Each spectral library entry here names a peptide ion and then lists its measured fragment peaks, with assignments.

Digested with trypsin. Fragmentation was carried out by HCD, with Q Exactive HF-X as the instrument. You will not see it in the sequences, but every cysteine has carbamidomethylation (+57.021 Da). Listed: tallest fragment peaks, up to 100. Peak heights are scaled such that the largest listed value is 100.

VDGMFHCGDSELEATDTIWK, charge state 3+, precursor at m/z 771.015
102.057; 26 = E immonium | 104.055; 6 = M immonium | 110.073; 9 = H immonium | 120.083; 8 = F immonium | 129.104; 11 = y1-H2O
130.088; 10 = y1-NH3 | 136.078; 6 | 147.115; 26 = y1 | 159.094; 12 = W immonium | 169.100; 13
173.095; 5 = internal AT | 185.131; 4 | 185.168; 17 | 187.110; 24 = a2 | 197.132; 6 = internal TI-H2O
199.074; 7 = internal SE-H2O | 199.183; 5 | 201.090; 4 = internal EA | 213.163; 22 | 215.106; 31 = b2
215.142; 21 = internal TI | 217.085; 15 = internal SE | 233.135; 9 | 243.137; 29 = internal EL | 272.128; 15 = b3
284.201; 20 | 300.122; 6 = internal TDT-H2O | 300.936; 10 | 309.159; 4 | 312.158; 4 = internal SEL-H2O
315.186; 5 = y2-H2O | 316.170; 6 = y2-NH3 | 318.134; 6 = internal TDT | 326.177; 7 | 327.171; 6
330.170; 7 = internal SEL | 333.197; 76 = y2 | 371.162; 5 | 389.174; 6 = internal ATDT | 446.281; 13 = y3
472.296; 11 | 482.194; 6 | 484.250; 7 | 500.203; 10 | 502.256; 7
510.197; 4 = b9++ | 544.707; 6 = b10-H2O++ | 547.332; 24 = y4 | 553.713; 7 = b10++ | 559.693; 5
568.701; 5 | 572.747; 5 | 604.236; 9 | 609.227; 13 = b11-H2O++ | 613.289; 9
617.223; 4 | 618.234; 21 = b11++ | 631.302; 6 | 660.780; 7 | 662.361; 25 = y5
674.778; 5 = b12++ | 686.225; 6 | 687.301; 12 = b6 | 713.883; 6 | 714.388; 6
739.299; 6 = b13++ | 745.405; 5 = y6-H2O | 763.409; 54 = y6 | 805.285; 10 | 816.446; 7
833.298; 5 | 834.447; 100 = y7 | 847.331; 6 = b7 | 881.406; 6 = y15++ | 883.409; 9
920.310; 7 | 945.479; 21 = y8-H2O | 963.491; 85 = y8 | 984.457; 14 | 1003.342; 5
1019.381; 18 = b9 | 1021.360; 14 | 1048.967; 10 = y18++ | 1076.580; 27 = y9 | 1088.401; 9 = b10-H2O
1102.586; 4 | 1106.448; 20 | 1106.986; 10 | 1107.431; 9 | 1118.384; 7
1134.449; 4 | 1136.391; 17 | 1144.490; 14 | 1207.466; 4 = a11 | 1217.451; 21 = b11-H2O
1235.461; 65 = b11 | 1249.484; 6 | 1257.584; 5 | 1328.613; 6 | 1348.550; 14 = b12
Assignment confidence: firm

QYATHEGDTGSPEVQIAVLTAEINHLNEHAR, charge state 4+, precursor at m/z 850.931
101.073; 10 = a1 | 120.083; 12 | 129.104; 15 | 133.088; 23 | 136.078; 85 = Y immonium
147.078; 16 | 147.114; 18 | 171.116; 10 | 175.122; 19 = y1 | 185.168; 10
199.111; 13 | 204.137; 30 | 227.106; 43 | 228.139; 10 | 242.153; 11
246.161; 10 = y2 | 249.163; 13 | 258.114; 20 | 274.124; 12 = b2-H2O | 286.144; 16
300.927; 20 | 317.224; 12 | 320.165; 100 | 326.176; 18 = internal PEV | 342.134; 25
343.175; 10 | 347.208; 16 | 405.255; 34 | 454.234; 16 = internal PEVQ | 462.280; 11
480.290; 10 | 505.197; 19 | 529.302; 12 | 556.240; 9 | 590.287; 11
609.328; 11 | 618.281; 16 | 654.381; 10 | 674.359; 17 | 678.278; 15 = b13-H2O++
678.795; 11 | 681.855; 10 | 687.293; 15 = b13++ | 691.858; 16 | 702.862; 23 = y12++
710.365; 11 | 736.841; 10 = b14++ | 739.377; 21 | 746.414; 11 | 752.080; 23 = y20+++
752.413; 40 = y20+++ iso1 | 759.404; 31 = y13++ | 781.383; 43 | 790.324; 12 | 791.845; 11 = b15-H2O++
792.369; 9 | 801.416; 17 | 808.943; 33 = y14++ | 820.418; 91 | 836.448; 10
841.959; 9 | 842.450; 14 | 842.935; 14 | 843.416; 27 | 844.458; 62 = y15++
844.960; 73 = y15++ iso1 | 846.478; 11 | 876.459; 12 = y7 | 894.479; 12 | 901.002; 40 = y16++
914.498; 12 | 930.482; 12 | 956.524; 14 = y17-NH3++ | 957.009; 11 | 961.516; 14
965.031; 30 = y17++ | 966.018; 14 | 990.491; 17 = y8 | 1008.514; 26 | 1014.570; 12 = y18++
1022.553; 11 | 1031.518; 17 | 1086.552; 44 = y9-NH3 | 1102.572; 17 | 1103.574; 20 = y9
1112.446; 15 | 1127.618; 14 = y20++ | 1129.468; 12 = b11-H2O | 1130.460; 23 = b11-NH3 | 1131.448; 10
1147.470; 20 = b11 | 1148.524; 9 | 1155.587; 14 | 1199.637; 18 = y22++ | 1212.606; 27
1247.552; 11 | 1269.626; 100 | 1382.707; 18 | 1383.730; 12 | 1404.730; 10 = y12
Assignment confidence: firm

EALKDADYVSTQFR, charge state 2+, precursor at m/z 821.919
120.082; 4 = F immonium | 129.104; 84 | 136.077; 28 = Y immonium | 146.061; 5 | 147.113; 6
173.093; 5 = a2 | 175.122; 23 = y1 | 183.077; 5 = b2-H2O | 201.090; 30 = b2 | 205.101; 5
207.116; 8 | 229.121; 8 | 230.078; 4 | 233.096; 14 | 235.111; 17
242.189; 19 | 250.122; 100 | 261.091; 10 | 278.117; 39 | 296.161; 4 = b3-H2O
300.921; 4 | 304.163; 5 | 306.148; 29 | 314.175; 10 = b3 | 322.189; 6 = y2
346.211; 4 | 375.131; 5 | 376.116; 5 | 393.146; 18 | 409.160; 4
417.881; 4 | 419.231; 4 | 435.208; 21 | 450.251; 4 = y3 | 507.182; 5
508.167; 5 | 518.153; 6 | 539.292; 15 = b5-H2O | 550.236; 11 | 551.290; 5
557.301; 13 = b5 | 562.280; 6 | 605.184; 6 | 610.316; 5 | 622.208; 6
628.340; 7 = b6 | 637.270; 75 | 638.249; 5 | 638.323; 25 | 642.268; 14
658.813; 11 | 665.334; 44 = y11++ | 717.203; 4 | 721.876; 20 = y12++ | 725.358; 7 = b7-H2O
734.237; 8 | 737.403; 21 = y6 | 738.393; 5 | 743.367; 10 = b7 | 750.355; 49
751.370; 9 | 757.391; 9 = y13++ | 762.396; 6 | 803.898; 4 | 804.383; 9
805.262; 6 | 812.914; 75 = precursor-H2O++ | 876.299; 4 | 891.432; 5 | 892.432; 52
900.467; 36 = y7 | 906.423; 4 = b8 | 907.470; 4 | 923.367; 9 | 992.500; 9
993.478; 6 | 1003.450; 6 | 1005.460; 5 | 1008.456; 5 | 1015.497; 26 = y8
1021.475; 27 | 1036.468; 11 | 1063.546; 10 | 1064.521; 7 | 1086.537; 34 = y9
1134.520; 4 | 1136.506; 22 | 1149.520; 5 | 1201.564; 76 = y10 | 1223.580; 13
1250.550; 29 | 1316.614; 15 | 1317.590; 5 | 1329.665; 15 = y11 | 1330.651; 7
1337.628; 4 | 1347.546; 4 | 1348.524; 5 | 1365.577; 49 | 1538.595; 4
Assignment confidence: firm

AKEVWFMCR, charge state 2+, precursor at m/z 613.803
102.057; 2 = E immonium | 103.056; 4 | 120.083; 100 = F immonium | 129.104; 30 | 130.088; 10
136.078; 48 | 147.115; 21 | 155.120; 1 | 157.063; 2 | 165.105; 2
173.130; 2 | 175.122; 5 = y1 | 183.116; 2 = b2-NH3 | 193.100; 14 | 200.142; 10 = b2
201.126; 5 | 217.100; 3 | 221.095; 4 | 228.101; 2 | 228.137; 11
230.118; 3 | 235.148; 3 | 242.154; 2 | 243.136; 2 | 245.095; 8
249.163; 35 | 262.147; 5 | 263.144; 2 | 277.158; 25 | 279.102; 2
282.185; 4 | 286.146; 2 | 292.170; 4 | 298.145; 2 | 300.088; 2
304.133; 8 | 310.180; 38 | 314.117; 4 | 329.186; 4 = b3 | 331.145; 4
332.128; 9 | 341.222; 2 | 342.135; 3 | 357.183; 7 | 364.192; 2
375.171; 12 | 376.231; 2 | 385.215; 2 | 401.149; 3 | 413.173; 3
421.214; 13 | 428.257; 2 = b4 | 429.146; 6 | 439.225; 12 | 447.157; 28
459.256; 6 | 466.199; 1 = y3 | 470.233; 1 | 488.242; 30 | 503.765; 2
505.204; 2 | 514.233; 3 = y7++ | 515.222; 3 | 520.249; 2 | 532.248; 3
539.771; 3 | 542.232; 2 | 552.311; 10 | 560.243; 2 | 572.339; 8
578.285; 2 = y8++ | 604.794; 4 = precursor-H2O++ | 633.297; 2 | 640.307; 2 | 649.324; 4
651.307; 13 | 656.268; 2 | 657.264; 3 | 666.355; 26 | 671.400; 2
674.289; 2 | 689.383; 2 | 728.430; 10 | 750.378; 5 | 752.324; 2
769.349; 3 | 779.440; 21 | 787.378; 2 | 799.348; 10 = y5 | 843.460; 9
851.427; 15 | 894.470; 3 | 898.416; 6 = y6 | 950.496; 13 | 964.491; 3
1006.522; 7 | 1027.463; 11 = y7 | 1061.506; 2 | 1078.522; 16 | 1113.558; 2
Assignment confidence: firm

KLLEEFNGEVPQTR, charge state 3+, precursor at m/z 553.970
101.073; 8 = Q immonium | 102.057; 10 = E immonium | 104.055; 4 | 110.073; 37 | 120.083; 13 = F immonium
129.104; 52 | 130.088; 5 | 136.078; 22 | 138.068; 5 | 143.121; 3
147.115; 11 | 164.120; 4 | 171.115; 7 | 171.152; 8 | 173.095; 4
175.122; 10 = y1 | 183.117; 3 | 185.168; 6 | 187.074; 3 | 187.110; 4
187.147; 4 | 193.100; 15 | 199.147; 6 | 199.183; 5 | 200.142; 4
209.143; 55 | 215.142; 5 | 221.095; 4 | 226.122; 6 | 228.137; 3
233.132; 21 | 237.138; 75 | 243.137; 3 | 247.080; 3 | 251.146; 23 = y4++
253.097; 4 | 260.203; 3 | 261.127; 23 | 276.171; 4 = y2 | 277.158; 4
286.144; 15 | 292.170; 17 = y5-NH3++ | 294.185; 51 | 332.213; 52 | 349.157; 4
350.223; 37 | 355.277; 3 = b3 | 357.218; 7 | 372.232; 7 | 379.218; 4
385.210; 3 | 386.220; 3 = y3-H2O | 389.223; 18 | 404.231; 5 = y3 | 407.237; 4
454.174; 15 | 457.250; 11 = b8-H2O++ | 466.252; 3 = b8++ | 467.236; 4 | 484.250; 4
501.285; 79 = y4 | 507.270; 4 | 508.271; 4 | 525.238; 3 | 526.245; 4
536.297; 5 | 556.310; 3 | 560.325; 5 | 600.354; 14 = y5 | 601.347; 3
607.341; 6 | 608.338; 9 | 613.364; 6 = b5 | 659.396; 3 | 660.381; 4
678.330; 4 | 713.427; 3 | 714.409; 4 | 719.424; 3 | 720.428; 6
721.425; 12 | 723.374; 6 | 730.431; 3 | 757.431; 100 | 760.432; 4 = b6
786.425; 5 = y7 | 820.499; 4 | 842.472; 5 | 870.516; 70 | 879.437; 5
893.468; 3 | 912.466; 3 | 913.476; 6 | 931.492; 4 = b8 | 935.521; 8
969.587; 15 | 992.545; 20 | 1012.538; 6 | 1043.520; 6 = b9-NH3 | 1060.547; 13 = b9
Assignment confidence: firm